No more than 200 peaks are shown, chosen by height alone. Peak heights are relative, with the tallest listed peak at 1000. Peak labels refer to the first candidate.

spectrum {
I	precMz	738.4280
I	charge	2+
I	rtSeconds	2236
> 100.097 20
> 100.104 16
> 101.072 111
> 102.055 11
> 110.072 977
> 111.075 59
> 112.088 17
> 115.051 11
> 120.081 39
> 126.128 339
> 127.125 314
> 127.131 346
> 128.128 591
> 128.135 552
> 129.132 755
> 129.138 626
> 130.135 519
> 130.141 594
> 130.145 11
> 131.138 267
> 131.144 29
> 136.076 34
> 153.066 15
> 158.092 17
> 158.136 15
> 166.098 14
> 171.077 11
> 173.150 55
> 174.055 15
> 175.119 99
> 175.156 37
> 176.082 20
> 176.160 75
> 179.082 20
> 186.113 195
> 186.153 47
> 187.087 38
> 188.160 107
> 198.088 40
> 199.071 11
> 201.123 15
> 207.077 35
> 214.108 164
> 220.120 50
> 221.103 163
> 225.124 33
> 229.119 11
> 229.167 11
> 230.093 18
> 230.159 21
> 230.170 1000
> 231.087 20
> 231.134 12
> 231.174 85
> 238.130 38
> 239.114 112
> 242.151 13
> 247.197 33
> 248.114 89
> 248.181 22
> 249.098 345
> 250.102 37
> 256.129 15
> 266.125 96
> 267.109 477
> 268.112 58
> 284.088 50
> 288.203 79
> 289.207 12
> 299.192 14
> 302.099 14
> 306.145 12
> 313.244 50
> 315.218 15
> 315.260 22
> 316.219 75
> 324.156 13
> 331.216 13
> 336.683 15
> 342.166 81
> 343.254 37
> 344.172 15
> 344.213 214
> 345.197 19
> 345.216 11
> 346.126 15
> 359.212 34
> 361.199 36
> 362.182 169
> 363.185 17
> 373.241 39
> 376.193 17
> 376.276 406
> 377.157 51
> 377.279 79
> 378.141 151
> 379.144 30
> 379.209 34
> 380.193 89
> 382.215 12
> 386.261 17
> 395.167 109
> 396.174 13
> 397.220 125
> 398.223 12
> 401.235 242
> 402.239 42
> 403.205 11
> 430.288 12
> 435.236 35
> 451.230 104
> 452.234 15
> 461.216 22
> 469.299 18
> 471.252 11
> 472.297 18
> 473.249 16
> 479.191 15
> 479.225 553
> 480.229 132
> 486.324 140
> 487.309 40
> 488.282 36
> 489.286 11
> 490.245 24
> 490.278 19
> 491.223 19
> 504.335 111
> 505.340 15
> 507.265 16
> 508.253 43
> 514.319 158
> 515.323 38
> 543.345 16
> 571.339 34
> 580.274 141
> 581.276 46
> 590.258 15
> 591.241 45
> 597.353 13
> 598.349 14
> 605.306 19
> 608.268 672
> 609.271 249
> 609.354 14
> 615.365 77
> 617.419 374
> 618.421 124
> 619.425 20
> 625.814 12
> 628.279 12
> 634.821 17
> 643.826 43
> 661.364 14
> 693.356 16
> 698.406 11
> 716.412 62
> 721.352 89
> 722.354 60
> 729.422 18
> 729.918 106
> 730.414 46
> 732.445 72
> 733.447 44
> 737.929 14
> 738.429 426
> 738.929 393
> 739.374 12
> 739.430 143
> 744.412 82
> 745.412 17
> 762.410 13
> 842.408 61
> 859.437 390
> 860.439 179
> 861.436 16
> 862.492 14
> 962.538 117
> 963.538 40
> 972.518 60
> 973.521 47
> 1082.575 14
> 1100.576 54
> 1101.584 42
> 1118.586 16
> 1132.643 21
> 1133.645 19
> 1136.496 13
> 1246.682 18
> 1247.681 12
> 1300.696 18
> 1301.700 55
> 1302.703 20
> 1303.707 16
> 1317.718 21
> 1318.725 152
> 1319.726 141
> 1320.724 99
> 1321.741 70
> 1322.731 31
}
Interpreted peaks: 376.28 (y1+); 504.34 (y2+); 617.42 (y3+); 732.45 (y4+); 962.54 (y6+); 1132.64 (y8+); 344.21 (b1+); 401.24 (b2+); 514.32 (b3+); 615.37 (b4+); 744.41 (b5+); 859.44 (b6+); 972.52 (b7+); 1100.58 (b8+); 487.31 (y2-NH3+); 597.35 (b4-H2O+); 842.41 (b6-NH3+); 1082.58 (b8-H2O+); 316.22 (a1+); 373.24 (a2+); 486.32 (a3+); 716.41 (a5+); 729.42 (parent-H2O++); 729.92 (parent-NH3++); 738.43 (parent++); 346.13 (int(TED)); 101.07 (imm(Q)); 102.06 (imm(E)); 230.17 (intact tag); 126.13 (reporter); 127.13 (reporter); 127.13 (reporter); 128.13 (reporter); 128.14 (reporter); 129.13 (reporter); 129.14 (reporter); 130.14 (reporter); 130.14 (reporter); 130.15 (reporter); 131.14 (reporter); 131.14 (reporter); 231.17 (intact tag 13C); 345.22 (b1+ 13C); 377.28 (y1+ 13C); 402.24 (b2+ 13C); 505.34 (y2+ 13C); 515.32 (b3+ 13C); 618.42 (y3+ 13C); 619.43 (y3+ 13C2); 730.41 (parent-NH3++ 13C); 733.45 (y4+ 13C); 738.93 (parent++ 13C); 739.43 (parent++ 13C2); 745.41 (b5+ 13C); 860.44 (b6+ 13C); 861.44 (b6+ 13C2); 963.54 (y6+ 13C); 973.52 (b7+ 13C); 1101.58 (b8+ 13C); 1133.65 (y8+ 13C)
Interpretation: [+229.1629]-NGLTEDLQK[+229.1629] (0.99)
Formula: C58[13C]8H112N14[15N]2O21
Share of listed intensity explained: 56%
Protein: Uncharacterized protein CXorf38 homolog (Q8C5K5)
Taxon: Mus musculus

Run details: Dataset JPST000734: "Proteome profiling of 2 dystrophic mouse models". The analysed material came from Mus musculus. The sample: strain: C57BL/6 background; material: tibialis anterior muscle; health: mixed: healthy and Duchenne muscular dystrophy models; multiplexed genotypes: wild type, mdx, mdx52 (3 mice each); fraction: IEF fraction 41. For digestion, trypsin was used. Instrument: Q Exactive; fragmentation: HCD.